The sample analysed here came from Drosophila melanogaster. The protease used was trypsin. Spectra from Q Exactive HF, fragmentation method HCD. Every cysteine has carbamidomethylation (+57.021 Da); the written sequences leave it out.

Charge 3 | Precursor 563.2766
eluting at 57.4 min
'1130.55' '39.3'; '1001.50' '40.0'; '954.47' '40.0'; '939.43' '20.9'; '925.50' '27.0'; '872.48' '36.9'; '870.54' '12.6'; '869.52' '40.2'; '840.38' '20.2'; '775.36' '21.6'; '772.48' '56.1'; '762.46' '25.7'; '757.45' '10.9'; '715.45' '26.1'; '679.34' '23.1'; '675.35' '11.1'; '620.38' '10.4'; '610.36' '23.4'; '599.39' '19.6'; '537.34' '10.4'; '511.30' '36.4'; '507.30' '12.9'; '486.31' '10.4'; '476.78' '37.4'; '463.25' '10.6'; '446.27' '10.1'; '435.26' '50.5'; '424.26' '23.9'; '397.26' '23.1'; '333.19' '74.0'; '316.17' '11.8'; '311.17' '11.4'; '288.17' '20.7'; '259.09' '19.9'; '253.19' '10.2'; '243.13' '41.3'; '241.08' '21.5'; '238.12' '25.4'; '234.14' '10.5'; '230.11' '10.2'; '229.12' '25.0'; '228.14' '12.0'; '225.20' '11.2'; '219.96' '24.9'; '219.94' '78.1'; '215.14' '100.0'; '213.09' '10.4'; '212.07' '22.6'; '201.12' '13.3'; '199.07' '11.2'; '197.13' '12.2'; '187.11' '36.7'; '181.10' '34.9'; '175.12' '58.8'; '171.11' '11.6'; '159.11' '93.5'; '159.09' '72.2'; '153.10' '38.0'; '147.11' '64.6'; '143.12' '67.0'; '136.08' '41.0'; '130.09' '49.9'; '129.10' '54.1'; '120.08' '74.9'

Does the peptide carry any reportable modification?
Nope.

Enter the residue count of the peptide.
A total of 14 residues.

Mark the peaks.
y1 +K 147.11; y3 +HL 397.26; y4 +N 511.30; y5 +V 610.36; y6 +F 757.45; y7 +D 872.48; y8 +E 1001.50; y9 +E 1130.55; b2 +LE 243.13; y1-H2O 129.10; y1-NH3 130.09; a2 215.14; imm(F) 120.08

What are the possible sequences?
LEESVEEDFVNHLK, 0.99

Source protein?
RH07106p (Dmel\CG3061, Q9VFP0), residues 311 to 324.

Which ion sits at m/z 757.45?
m/z 757.45 is identified as y6, representing the last 6 residues (FVNHLK), charge 1+.

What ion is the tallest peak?
The identity of the m/z 215.14 peak is a2: the first 2 residues (LE), charge 1+, minus CO.

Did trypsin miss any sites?
No missed sites.